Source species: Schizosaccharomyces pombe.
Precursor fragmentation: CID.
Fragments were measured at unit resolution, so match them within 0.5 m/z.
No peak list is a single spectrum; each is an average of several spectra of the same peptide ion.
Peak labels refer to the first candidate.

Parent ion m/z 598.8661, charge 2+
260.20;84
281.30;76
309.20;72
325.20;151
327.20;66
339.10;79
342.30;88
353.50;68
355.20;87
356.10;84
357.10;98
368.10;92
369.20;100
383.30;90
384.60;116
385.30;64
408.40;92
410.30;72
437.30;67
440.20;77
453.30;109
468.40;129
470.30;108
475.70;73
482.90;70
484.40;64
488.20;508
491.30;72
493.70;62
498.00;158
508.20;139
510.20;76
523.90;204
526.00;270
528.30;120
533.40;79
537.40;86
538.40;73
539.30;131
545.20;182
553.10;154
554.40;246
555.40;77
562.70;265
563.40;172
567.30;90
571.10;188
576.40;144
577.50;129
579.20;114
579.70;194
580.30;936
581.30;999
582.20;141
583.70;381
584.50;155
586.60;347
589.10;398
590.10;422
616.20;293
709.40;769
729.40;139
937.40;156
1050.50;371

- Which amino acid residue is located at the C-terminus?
  Alanine (A)

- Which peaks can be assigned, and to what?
  260.20 [y3], 327.20 [a3], 355.20 [b3], 440.20 [a4], 488.20 [y5], 581.30 [b5], 582.20 [b5 M+1], 590.10 [precursor-18^2+], 616.20 [y6], 709.40 [b6], 729.40 [y7], 937.40 [b8], 1050.50 [b9]

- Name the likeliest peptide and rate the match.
  LLQLLQDLLGA
Conf.: confident, 99%